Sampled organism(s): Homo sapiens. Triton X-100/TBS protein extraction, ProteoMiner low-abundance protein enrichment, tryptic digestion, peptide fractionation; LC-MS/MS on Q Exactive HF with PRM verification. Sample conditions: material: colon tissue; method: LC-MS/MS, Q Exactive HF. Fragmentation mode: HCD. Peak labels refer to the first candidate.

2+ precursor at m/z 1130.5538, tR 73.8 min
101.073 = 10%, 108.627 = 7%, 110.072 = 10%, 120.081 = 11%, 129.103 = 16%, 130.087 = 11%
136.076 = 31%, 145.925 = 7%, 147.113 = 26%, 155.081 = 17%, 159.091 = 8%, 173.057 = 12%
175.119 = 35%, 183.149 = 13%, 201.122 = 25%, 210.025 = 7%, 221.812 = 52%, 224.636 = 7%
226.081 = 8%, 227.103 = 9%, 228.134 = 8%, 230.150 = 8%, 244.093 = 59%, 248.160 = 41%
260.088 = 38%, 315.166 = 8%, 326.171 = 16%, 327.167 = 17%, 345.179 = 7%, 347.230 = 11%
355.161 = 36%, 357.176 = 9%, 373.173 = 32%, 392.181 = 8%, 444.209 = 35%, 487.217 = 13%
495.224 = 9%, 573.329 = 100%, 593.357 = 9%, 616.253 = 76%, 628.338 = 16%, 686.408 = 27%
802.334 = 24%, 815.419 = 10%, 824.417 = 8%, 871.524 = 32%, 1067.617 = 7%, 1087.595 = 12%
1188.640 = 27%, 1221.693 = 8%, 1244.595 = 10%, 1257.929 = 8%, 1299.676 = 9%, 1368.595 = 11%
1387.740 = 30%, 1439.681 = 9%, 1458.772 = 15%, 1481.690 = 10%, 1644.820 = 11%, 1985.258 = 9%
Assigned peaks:
m/z 147.113: y1
m/z 248.160: y2
m/z 347.230: y3
m/z 573.329: y5
m/z 686.408: y6
m/z 871.524: y8
m/z 1087.595: y10
m/z 1188.640: y11
m/z 1387.740: y13
m/z 1458.772: y14
m/z 173.057: b1
m/z 260.088: b2
m/z 373.173: b3
m/z 487.217: b4
m/z 616.253: b5
m/z 802.334: b6
m/z 129.103: y1-18
m/z 130.087: y1-17
m/z 230.150: y2-18
m/z 1299.676: y12-17
m/z 355.161: b3-18
m/z 345.179: a3
m/z 201.122: internal SI
m/z 226.081: internal NE-18
m/z 227.103: internal PE
m/z 228.134: internal IN
m/z 244.093: internal NE
m/z 315.166: internal SIN
m/z 326.171: internal PEV
m/z 357.176: internal INE
m/z 444.209: internal SINE
m/z 159.091: Imm-W
Ranked matches:
1) (carb)-Q(deam)SINEWAAQTTDGKLPEVTK [very high, 99%]
PTMs: carbamylation on the N-terminus and deamidation on Q1 | Molecular formula: C97H154N26O36 | Calculated mass: 2259.1019 Da | Precursor mass error: -3.9 ppm | Matched intensity: 68% | Backbone bonds with an ion: 15 of 19 | Order taken from the database: A8-Q9, T11-D12, G13-K14, P16-E17